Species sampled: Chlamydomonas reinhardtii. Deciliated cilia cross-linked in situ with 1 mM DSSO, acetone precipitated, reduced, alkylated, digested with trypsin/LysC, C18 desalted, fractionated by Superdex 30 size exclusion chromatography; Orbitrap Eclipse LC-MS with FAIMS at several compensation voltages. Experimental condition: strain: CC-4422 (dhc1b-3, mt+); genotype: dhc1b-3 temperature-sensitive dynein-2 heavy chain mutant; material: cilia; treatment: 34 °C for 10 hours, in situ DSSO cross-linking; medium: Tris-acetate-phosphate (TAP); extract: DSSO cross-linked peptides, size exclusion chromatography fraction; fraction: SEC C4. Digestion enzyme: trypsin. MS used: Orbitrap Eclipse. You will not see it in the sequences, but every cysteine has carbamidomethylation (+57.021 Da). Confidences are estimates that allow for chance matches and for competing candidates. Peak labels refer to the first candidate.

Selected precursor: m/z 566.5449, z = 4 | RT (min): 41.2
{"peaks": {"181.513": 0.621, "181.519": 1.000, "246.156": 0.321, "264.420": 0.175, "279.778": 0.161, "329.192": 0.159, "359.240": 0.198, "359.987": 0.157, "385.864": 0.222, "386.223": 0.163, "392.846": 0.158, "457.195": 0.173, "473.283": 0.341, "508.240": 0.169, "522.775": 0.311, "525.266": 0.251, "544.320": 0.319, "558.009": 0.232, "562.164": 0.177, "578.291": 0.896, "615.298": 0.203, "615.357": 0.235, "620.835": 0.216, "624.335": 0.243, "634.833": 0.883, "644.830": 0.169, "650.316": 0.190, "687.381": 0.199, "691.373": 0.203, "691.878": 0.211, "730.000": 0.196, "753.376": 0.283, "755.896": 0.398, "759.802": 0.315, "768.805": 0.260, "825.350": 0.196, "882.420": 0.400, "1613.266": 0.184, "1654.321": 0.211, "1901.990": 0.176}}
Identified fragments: 385.864 (b9+++) | 508.240 (y4-NH3+) | 525.266 (y4+) | 578.291 (b9++) | 615.298 (b5+) | 624.335 (y5+) | 634.833 (b10++) | 691.373 (b11++) | 691.878 (b11++ isotope) | 753.376 (y6+) | 755.896 (b12++) | 882.420 (y7+)
Proposed peptide: KELEDQRQQLLEEVQSYK [strong]
PTMs: none | Elemental formula: C97H159N27O35 | Monoisotopic mass: 2262.1492 Da | Precursor mass error: +0.6 ppm | Bonds covered: 7 of 17 | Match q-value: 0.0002 | Precursor neutral mass: 2262.150 Da | Order not fixed by the main ion series: K1-D5, Q6-Q9, Q15-K18